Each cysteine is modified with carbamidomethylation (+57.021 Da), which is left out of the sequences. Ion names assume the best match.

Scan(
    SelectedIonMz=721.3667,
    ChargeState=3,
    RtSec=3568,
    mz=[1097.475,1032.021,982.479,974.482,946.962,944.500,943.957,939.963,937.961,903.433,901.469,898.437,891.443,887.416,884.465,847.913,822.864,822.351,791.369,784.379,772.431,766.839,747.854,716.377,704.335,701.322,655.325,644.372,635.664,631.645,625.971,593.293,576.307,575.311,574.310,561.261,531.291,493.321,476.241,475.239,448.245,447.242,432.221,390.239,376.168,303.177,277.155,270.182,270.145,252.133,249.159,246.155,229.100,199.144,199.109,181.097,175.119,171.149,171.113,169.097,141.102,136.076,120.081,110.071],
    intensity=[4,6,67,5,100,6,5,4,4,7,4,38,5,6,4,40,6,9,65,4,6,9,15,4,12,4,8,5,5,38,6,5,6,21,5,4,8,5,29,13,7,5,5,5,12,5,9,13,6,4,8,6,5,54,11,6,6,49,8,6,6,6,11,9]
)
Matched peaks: 141.102 -> internal-AP-28, 169.097 -> internal-AP, 171.113 -> internal-VA, 171.149 -> a2, 175.119 -> y1, 181.097 -> internal-PT-18, 199.109 -> internal-PT, 199.144 -> b2, 252.133 -> internal-APT-18, 270.145 -> internal-APT, 270.182 -> b3, 303.177 -> y3, 432.221 -> y4, 531.291 -> y5, 631.645 -> y17^3, 644.372 -> y6, 655.325 -> y18^3, 704.335 -> y12^2, 747.854 -> y13^2, 772.431 -> y7, 791.369 -> y14^2, 847.913 -> y15^2, 898.437 -> y16^2, 937.961 -> y17-18^2, 946.962 -> y17^2, 982.479 -> y18^2, 1032.021 -> y19^2
Peptide matches:
* VVAPTISSPVCQEQLVEAGR with a sodium ion in place of a proton (+21.982 Da) (unlocalised)	0.90
Protein match: Talin-1 (Tln1, P26039)
Residues: 722-741
Measured neutral mass: 2161.078 Da

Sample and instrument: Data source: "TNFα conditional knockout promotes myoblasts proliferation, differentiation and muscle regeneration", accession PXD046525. Organism: Mus musculus. Experimental condition: material: primary myoblasts; genotype: floxed control (Tnf flox); time: 2 days differentiation; extract: cytoplasmic protein fraction. Proteolytic enzyme: trypsin. MS/MS on Orbitrap Exploris 480, fragmentation by HCD.